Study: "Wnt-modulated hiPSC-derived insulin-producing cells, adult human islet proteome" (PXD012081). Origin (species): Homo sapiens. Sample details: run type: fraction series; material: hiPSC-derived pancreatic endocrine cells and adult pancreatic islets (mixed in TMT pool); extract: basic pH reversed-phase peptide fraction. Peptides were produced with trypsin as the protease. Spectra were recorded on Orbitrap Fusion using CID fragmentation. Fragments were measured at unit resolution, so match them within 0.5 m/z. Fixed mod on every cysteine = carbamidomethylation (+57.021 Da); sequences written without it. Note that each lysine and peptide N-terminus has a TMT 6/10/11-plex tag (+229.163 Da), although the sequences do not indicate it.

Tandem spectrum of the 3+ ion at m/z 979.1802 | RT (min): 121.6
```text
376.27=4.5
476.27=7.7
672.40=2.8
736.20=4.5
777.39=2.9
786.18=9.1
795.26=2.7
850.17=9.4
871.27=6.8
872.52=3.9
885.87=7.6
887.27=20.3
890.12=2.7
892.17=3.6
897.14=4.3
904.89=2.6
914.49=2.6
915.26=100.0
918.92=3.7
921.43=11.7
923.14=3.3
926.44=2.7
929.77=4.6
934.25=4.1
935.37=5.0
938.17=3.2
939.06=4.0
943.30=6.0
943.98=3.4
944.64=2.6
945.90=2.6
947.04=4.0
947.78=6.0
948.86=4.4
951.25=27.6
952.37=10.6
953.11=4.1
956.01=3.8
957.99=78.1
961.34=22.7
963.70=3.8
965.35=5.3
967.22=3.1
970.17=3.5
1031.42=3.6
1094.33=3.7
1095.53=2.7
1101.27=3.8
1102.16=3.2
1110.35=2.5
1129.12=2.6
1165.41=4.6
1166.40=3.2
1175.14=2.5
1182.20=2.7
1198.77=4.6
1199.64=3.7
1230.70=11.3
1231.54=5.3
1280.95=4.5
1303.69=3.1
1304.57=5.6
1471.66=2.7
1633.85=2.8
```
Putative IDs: {"VFPPNTTQEQVYHACAM[Oxidation]QIVK": 0.90}
Modified residues: oxidation on M17 | Molecular formula: C125[13C]8H209N31[15N]2O37S2 | Monoisotopic mass: 2934.5138 Da | Precursor mass error: +1.7 ppm | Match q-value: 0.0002 | Protein: Kinesin heavy chain isoform 5A (KIF5A, Q12840) | Residues: 52-72 | Taxon: Homo sapiens | Precursor neutral mass: 2934.519 Da
Peak identities: 376.27 -> y1, 476.27 -> b2, 921.43 -> b14++, 1182.20 -> y18++, 1230.70 -> y19++, 1633.85 -> b12